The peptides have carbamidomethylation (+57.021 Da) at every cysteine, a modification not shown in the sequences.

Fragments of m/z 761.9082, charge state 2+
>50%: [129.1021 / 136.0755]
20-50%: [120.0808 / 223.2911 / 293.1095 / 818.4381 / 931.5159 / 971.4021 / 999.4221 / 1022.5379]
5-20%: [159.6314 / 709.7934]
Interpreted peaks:
  818.4381 y8
  931.5159 y9 +I
  293.1095 b2 +YE
  129.1021 y1-H2O
  136.0755 immonium Y
Possible peptides:
1. YESIVITGNATLNK | low, 60%
2. anything else | low, 40%
Measured neutral mass: 1521.802 Da

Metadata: Conditions of this sample: organism: Helicobacter pylori. Digest: trypsin.